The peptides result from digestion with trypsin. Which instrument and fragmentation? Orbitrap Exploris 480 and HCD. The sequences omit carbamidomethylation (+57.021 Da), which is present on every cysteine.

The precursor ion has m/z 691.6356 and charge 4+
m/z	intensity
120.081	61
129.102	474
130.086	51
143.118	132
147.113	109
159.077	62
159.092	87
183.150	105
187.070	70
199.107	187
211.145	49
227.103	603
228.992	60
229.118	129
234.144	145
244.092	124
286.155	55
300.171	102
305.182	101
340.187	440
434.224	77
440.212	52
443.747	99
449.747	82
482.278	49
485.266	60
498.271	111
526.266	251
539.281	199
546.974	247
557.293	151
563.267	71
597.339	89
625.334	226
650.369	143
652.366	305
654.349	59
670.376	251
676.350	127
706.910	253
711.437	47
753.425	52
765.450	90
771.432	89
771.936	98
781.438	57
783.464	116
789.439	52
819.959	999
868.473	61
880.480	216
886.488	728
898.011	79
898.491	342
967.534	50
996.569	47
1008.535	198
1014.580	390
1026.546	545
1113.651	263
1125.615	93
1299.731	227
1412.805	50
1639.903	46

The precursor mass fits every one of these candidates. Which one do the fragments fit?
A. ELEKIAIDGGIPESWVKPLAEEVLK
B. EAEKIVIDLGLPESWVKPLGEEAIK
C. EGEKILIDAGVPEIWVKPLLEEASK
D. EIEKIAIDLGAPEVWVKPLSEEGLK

(C)
The matched b and y ions number 4 for A, 6 for B, 28 for C and 1 for D.

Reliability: confident, 99%
Peak labels: 147.113 y1+ +K, 234.144 y2+ +S, 305.182 y3+ +A, 434.224 y4+ +E, 563.267 y5+ +E, 676.350 y6+ +L, 789.439 y7+ +L, 886.488 y8+ +P, 443.747 y8++, 1014.580 y9+ +K, 1113.651 y10+ +V, 1299.731 y11+ +W, 650.369 y11++, 1412.805 y12+ +I, 706.910 y12++, 771.432 y13++ +E, 819.959 y14++ +P, 546.974 y14+++, 898.011 y16++ +GV, 187.070 b2+ +EG, 557.293 b5+ +EKI, 670.376 b6+ +L, 783.464 b7+ +I, 898.491 b8+ +D, 449.747 b8++, 485.266 b9++ +A, 1026.546 b10+ +G, 1125.615 b11+ +V, 129.102 y1-H2O+, 130.086 y1-NH3+, 868.473 y8-H2O+, 996.569 y9-H2O+, 539.281 b5-H2O+, 652.366 b6-H2O+, 765.450 b7-H2O+, 880.480 b8-H2O+, 1008.535 b10-H2O+, 159.077 a2+, 183.150 internal PL-CO, 199.107 internal PE-CO, 211.145 internal PL, 227.103 internal PE, 229.118 internal ID, 244.092 internal DAG, 286.155 internal WV, 300.171 internal IW, 340.187 internal PEI, 526.266 internal PEIW, 625.334 internal PEIWV, 753.425 internal PEIWVK, 159.092 imm. W, 771.936 y13++ iso1